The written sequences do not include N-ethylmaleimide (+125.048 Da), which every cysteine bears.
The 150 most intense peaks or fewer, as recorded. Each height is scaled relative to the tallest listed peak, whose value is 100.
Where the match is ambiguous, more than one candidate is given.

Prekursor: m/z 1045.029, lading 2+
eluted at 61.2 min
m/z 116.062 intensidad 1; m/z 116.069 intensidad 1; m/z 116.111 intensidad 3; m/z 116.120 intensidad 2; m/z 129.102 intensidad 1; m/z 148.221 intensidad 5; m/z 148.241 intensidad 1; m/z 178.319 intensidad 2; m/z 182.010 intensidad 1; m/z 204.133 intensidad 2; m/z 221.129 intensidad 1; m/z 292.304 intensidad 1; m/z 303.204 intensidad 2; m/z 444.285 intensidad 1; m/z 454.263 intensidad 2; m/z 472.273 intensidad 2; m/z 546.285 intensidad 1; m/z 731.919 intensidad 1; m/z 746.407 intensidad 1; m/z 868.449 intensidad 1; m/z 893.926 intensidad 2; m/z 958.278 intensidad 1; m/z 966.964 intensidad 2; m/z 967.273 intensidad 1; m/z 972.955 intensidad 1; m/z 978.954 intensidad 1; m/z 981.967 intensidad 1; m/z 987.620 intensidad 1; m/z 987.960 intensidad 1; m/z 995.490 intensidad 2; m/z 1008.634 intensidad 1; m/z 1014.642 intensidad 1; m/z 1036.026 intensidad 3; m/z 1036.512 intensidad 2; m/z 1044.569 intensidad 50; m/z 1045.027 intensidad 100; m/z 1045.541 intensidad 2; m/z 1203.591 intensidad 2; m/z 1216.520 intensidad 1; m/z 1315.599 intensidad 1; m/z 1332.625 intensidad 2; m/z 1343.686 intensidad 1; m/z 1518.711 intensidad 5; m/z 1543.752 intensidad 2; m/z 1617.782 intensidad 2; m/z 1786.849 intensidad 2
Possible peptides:
1. VGTTIVWEGERDTVNEVGK - firm
Modifications: none | Calculated monoisotopic mass: 2088.0487 Da | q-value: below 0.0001 | Peptide ends: one end was not made by the enzyme
Labelled peaks:
129.102,a2
204.133,y2
303.204,y3
454.263,b5-H2O
472.273,b5
546.285,y5
746.407,y7
868.449,b8-H2O
893.926,b16^2
995.490,y18^2
1036.026,p-H2O^2
1036.512,p-NH3^2
1045.027,p^2
1203.591,y11
1315.599,y12-NH3
1332.625,y12
1518.711,y13
1543.752,b14
1617.782,y14
1786.849,b16

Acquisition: Species listed for the study: Yarrowia lipolytica and Rhodotorula toruloides. Experimental condition: strain: IFO0880; material: cells; method: label-free data-dependent acquisition, Orbitrap Fusion Lumos. Protease for the digest: trypsin. Peptide fragmentation: HCD.